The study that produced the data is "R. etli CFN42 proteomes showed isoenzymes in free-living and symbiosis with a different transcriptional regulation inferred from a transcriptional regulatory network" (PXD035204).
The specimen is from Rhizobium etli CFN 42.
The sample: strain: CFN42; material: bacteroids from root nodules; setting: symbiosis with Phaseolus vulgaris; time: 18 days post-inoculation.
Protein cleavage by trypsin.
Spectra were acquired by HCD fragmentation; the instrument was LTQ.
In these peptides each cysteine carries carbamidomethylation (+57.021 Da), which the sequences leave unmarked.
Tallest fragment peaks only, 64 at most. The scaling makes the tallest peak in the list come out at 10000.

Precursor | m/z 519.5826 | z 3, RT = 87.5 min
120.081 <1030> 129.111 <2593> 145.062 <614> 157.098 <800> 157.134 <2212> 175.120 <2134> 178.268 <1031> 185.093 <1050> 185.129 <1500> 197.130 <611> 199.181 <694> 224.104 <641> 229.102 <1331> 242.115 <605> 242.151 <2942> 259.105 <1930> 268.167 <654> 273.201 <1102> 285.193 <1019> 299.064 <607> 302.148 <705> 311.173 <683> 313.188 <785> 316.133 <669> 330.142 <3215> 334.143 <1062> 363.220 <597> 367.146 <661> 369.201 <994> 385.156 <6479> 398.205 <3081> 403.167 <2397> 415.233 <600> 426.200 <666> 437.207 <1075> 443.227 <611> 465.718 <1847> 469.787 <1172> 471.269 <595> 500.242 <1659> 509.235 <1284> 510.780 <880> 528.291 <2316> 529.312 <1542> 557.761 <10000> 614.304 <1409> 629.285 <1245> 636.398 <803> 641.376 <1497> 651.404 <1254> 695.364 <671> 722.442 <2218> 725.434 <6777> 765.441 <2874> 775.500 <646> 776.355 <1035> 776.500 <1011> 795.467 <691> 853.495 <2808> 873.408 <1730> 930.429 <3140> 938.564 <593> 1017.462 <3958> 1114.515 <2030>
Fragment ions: immonium F (120.081) | b2 (145.062) | y1 (175.120) | y4-17^2 (242.115) | b3 (259.105) | a4 (302.148) | b4 (330.142) | y3 (369.201) | a5 (415.233) | b5-17 (426.200) | y7^2 (437.207) | b5 (443.227) | y8^2 (465.718) | y4 (500.242) | y9^2 (509.235) | y10^2 (557.761) | y11^2 (614.304) | y5 (629.285) | y6 (776.355) | y7 (873.408) | y8 (930.429) | y9 (1017.462) | y10 (1114.515)
Best hit: SGNALPSGPFEMGHR
Confidence in the match: 0.99
Modifications: none | Error: +3.7 ppm | Intensity explained: 41% | Protein match: Hypothetical conserved protein (RHE_PE00442, Q2JZX7) | Residues: 5-19 | Species: Rhizobium etli | Observed mass: 1555.726 Da | Order taken from the database: S1-G2, G13-H14